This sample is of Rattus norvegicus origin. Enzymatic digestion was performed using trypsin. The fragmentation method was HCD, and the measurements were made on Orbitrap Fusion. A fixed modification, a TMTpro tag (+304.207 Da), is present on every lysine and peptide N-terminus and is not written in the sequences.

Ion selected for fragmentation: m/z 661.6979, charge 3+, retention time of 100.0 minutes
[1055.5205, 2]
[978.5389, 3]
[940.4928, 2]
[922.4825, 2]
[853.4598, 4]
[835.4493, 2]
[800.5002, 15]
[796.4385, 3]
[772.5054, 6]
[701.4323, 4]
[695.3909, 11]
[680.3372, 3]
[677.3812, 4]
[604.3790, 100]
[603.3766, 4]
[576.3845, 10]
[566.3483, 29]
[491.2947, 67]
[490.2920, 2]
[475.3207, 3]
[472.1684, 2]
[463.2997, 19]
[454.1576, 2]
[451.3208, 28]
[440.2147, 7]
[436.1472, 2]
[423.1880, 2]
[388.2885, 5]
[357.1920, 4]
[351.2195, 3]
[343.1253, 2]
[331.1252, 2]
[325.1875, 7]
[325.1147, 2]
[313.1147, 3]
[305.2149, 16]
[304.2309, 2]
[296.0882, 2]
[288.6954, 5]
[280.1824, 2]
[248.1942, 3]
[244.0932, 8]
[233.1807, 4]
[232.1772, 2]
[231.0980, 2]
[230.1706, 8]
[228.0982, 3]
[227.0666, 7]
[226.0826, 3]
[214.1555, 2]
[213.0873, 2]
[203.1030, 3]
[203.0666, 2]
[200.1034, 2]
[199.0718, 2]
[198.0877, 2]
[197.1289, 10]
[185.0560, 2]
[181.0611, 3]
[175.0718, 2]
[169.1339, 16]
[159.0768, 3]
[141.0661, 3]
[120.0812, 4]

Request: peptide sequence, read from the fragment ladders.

Precursor m/z 661.6979 at 3+ works out to 1982.072 Da neutral mass.

y series | from C-terminus | start H2O + H+ (19.018):
y1 451.3208: +432.3030 = K(+304.21)
y2 566.3483: +115.0275 = D
y3 695.3909: +129.0426 = E
y4 796.4385: +101.0476 = T
y5 853.4598: +57.0213 = G
y6 940.4928: +87.0330 = S
y7 1055.5205: +115.0277 = D
MH+ exceeds the last y ion by 927.56, corresponding to an unassigned stretch

b ladder from the N-terminus, baseline proton = 1.007:
b1 491.2947: +490.2874 = W with the terminal +304.21
b2 604.3790: +113.0843 = L/I
b3 701.4323: +97.0533 = P
b4 800.5002: +99.0679 = V

Across the two ladders, b 800.5002 to the complement of y 1055.5205: 128.07 = Q

WLPVQDSGTEDK, calculated mass 1982.061 Da, is the peptide that was matched. These steps cannot tell L from I.

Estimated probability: 99%
Fragment ions: [(451.3208, "y1"), (566.3483, "y2"), (695.3909, "y3"), (796.4385, "y4"), (853.4598, "y5"), (940.4928, "y6"), (1055.5205, "y7"), (491.2947, "b1"), (604.3790, "b2"), (701.4323, "b3"), (800.5002, "b4"), (677.3812, "y3-H2O"), (835.4493, "y5-H2O"), (922.4825, "y6-H2O"), (463.2997, "a1"), (576.3845, "a2"), (772.5054, "a4"), (141.0661, "internal GT-H2O"), (159.0768, "internal GT"), (169.1339, "internal PV-CO"), (175.0718, "internal DS-CO"), (185.0560, "internal DS-H2O"), (197.1289, "internal PV"), (203.0666, "internal DS"), (203.1030, "internal TE-CO"), (213.0873, "internal TE-H2O"), (231.0980, "internal TE"), (244.0932, "internal QD"), (313.1147, "internal QDS-H2O"), (325.1875, "internal PVQ"), (331.1252, "internal QDS"), (440.2147, "internal PVQD"), (305.2149, "tag ion")]